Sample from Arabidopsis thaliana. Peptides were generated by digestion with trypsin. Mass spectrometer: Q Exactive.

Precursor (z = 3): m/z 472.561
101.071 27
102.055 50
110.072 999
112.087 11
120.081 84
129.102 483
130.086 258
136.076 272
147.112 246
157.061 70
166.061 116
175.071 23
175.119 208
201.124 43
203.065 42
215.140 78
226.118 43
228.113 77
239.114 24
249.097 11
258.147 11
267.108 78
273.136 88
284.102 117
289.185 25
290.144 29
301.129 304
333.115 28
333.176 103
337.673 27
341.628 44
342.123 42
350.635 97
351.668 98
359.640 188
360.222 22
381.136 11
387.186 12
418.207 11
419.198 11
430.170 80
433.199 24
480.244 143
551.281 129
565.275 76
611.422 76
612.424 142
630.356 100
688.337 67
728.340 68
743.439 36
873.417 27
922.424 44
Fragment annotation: 147.11 y1 +K; 333.18 y3 +GE; 480.24 y4 +F; 551.28 y5 +A; 688.34 y6 +H; 873.42 y8 +GQ; 418.21 y11+++ +HEL; 301.13 b2 +YH; 430.17 b3 +E; 728.34 b6 +LGQ; 433.20 b7++ +H; 129.10 y1-H2O; 130.09 y1-NH3; 258.15 y2-H2O; 273.14 a2; 239.11 internal-HE-CO; 249.10 internal-HE-H2O; 267.11 internal-HE; 101.07 Imm-Q; 102.06 Imm-E; 110.07 Imm-H; 120.08 Imm-F; 136.08 Imm-Y
Assignment: YHELGQHAFGEK 0.99
Modified residues: none; Calculated monoisotopic mass: 1414.6630 Da; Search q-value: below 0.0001; Observed mass: 1414.661 Da